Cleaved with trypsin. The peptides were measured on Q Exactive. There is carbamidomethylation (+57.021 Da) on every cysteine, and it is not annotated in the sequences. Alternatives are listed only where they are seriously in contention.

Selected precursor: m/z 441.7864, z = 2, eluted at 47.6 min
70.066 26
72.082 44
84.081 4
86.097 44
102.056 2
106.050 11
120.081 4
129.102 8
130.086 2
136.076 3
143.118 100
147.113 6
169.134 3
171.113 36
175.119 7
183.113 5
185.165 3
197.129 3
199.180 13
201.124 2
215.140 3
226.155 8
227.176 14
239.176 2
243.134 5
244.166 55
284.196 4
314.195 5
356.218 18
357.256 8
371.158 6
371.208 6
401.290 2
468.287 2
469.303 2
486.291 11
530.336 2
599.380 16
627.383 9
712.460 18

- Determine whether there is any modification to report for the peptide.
  No reportable modification.

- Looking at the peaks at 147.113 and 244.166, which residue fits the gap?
  Gap of 97.053 observed, consistent with residue mass 97.053 for proline (P).

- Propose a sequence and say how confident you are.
  AVLLELPK
Confidence: 99%

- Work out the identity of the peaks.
  - 70.066: imm. P
- 72.082: imm. V
- 84.081: imm. K-NH3
- 86.097: imm. L/I
- 102.056: imm. E
- 129.102: y1-H2O
- 130.086: y1-NH3
- 143.118: a2
- 147.113: y1
- 171.113: b2
- 199.180: LL-CO internal
- 215.140: LE-CO internal
- 226.155: y2-H2O
- 227.176: LL internal
- 243.134: LE internal
- 244.166: y2
- 284.196: b3
- 356.218: LLE internal
- 468.287: y4-H2O
- 469.303: LLEL internal
- 486.291: y4
- 599.380: y5
- 712.460: y6